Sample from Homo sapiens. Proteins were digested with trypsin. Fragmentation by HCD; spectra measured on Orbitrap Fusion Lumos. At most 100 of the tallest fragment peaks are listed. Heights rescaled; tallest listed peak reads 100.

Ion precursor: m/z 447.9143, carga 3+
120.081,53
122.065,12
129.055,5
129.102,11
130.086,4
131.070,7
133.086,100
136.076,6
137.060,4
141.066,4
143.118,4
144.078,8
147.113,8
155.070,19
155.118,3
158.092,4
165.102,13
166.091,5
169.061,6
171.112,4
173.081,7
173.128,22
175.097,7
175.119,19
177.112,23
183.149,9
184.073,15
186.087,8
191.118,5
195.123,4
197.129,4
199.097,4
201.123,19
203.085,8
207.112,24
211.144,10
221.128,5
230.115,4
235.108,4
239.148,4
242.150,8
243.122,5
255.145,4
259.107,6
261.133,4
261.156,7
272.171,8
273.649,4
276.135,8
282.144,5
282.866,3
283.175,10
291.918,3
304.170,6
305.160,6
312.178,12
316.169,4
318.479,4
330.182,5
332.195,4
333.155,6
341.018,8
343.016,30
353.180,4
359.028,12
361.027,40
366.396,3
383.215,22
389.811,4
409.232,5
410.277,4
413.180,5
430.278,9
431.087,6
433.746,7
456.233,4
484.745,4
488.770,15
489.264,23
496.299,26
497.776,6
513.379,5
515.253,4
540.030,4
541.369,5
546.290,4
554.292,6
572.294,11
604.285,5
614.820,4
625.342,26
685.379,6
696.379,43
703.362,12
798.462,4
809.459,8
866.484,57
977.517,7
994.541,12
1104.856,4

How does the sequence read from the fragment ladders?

Charge 3+ and m/z 447.9143 put the neutral mass of the precursor at 1340.721 Da.

y ions in order from the C-terminus, measured from water plus a proton (19.018):
y1 175.119: +156.101 = R
y2 312.178: +137.059 = H
y3 383.215: +71.037 = A
y4 496.299: +113.084 = L/I
y5 625.342: +129.043 = E
y6 696.379: +71.037 = A
y7 809.459: +113.080 = L/I
y8 866.484: +57.025 = G
y9 994.541: +128.057 = Q
What remains between the final y ion and the whole peptide (MH+)? 347.19 = a stretch that the mass alone does not identify

Combined: <gap 347.19>QGLAELAHR. These steps give only the mass of each gap. I and L are not distinguished.

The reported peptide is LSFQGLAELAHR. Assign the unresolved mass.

- LSF: calculated 347.185, observed 347.19
The whole peptide comes to 1340.720 Da, against 1340.721 measured.

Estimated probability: 99%
Peak assignments:
  120.081 Imm-F
  158.092 y1-NH3
  173.128 a2
  175.119 y1
  201.123 b2
  242.150 internal-GLA
  304.170 y5-H2O++
  312.178 y2
  330.182 b3-H2O
  333.155 internal-FQG
  383.215 y3
  433.746 y8++
  488.770 y9-H2O++
  489.264 y9-NH3++
  496.299 y4
  497.776 y9++
  614.820 y11++
  625.342 y5
  696.379 y6
  809.459 y7
  866.484 y8
  977.517 y9-NH3
  994.541 y9